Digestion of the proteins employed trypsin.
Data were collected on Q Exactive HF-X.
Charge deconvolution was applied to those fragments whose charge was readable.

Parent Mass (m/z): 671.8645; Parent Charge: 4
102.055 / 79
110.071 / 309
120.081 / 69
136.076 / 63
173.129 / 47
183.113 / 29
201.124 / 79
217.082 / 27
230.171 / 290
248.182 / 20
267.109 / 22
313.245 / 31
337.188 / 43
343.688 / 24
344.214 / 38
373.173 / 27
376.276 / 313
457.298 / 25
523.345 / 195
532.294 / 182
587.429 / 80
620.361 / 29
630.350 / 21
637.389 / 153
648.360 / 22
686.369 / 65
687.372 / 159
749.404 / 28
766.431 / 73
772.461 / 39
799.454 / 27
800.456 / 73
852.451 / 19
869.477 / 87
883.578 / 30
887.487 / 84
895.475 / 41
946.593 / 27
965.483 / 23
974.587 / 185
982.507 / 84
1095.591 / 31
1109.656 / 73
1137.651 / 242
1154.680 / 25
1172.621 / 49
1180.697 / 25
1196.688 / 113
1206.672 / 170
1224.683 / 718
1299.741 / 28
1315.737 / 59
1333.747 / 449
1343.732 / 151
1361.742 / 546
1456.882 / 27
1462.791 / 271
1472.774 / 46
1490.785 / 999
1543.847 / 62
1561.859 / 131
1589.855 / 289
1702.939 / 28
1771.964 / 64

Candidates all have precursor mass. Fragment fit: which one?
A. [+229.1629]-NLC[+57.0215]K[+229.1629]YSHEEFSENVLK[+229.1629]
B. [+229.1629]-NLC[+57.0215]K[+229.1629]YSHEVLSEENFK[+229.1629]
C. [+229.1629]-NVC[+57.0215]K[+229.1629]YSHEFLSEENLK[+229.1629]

B, sequence [+229.1629]-NLC[+57.0215]K[+229.1629]YSHEVLSEENFK[+229.1629]. Matched b and y ions: 8 for A, 16 for B and 2 for C.

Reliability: confident, 99%
Explained peaks:
376.28 y1
523.35 y2
637.39 y3
766.43 y4
895.48 y5
982.51 y6
1095.59 y7
344.21 b1
457.30 b2
974.59 b4
1137.65 b5
1224.68 b6
1361.74 b7
1490.79 b8
1589.86 b9
1702.94 b10
620.36 y3-NH3
749.40 y4-NH3
965.48 y6-NH3
1206.67 b6-H2O
1343.73 b7-H2O
1472.77 b8-H2O
1771.96 b11-H2O
946.59 a4
1109.66 a5
1196.69 a6
1333.75 a7
1462.79 a8
1561.86 a9
173.13 LS-CO internal
183.11 LS-H2O internal
201.12 LS internal
217.08 SE internal
267.11 HE internal
102.06 E immonium
110.07 H immonium
120.08 F immonium
136.08 Y immonium
230.17 intact tag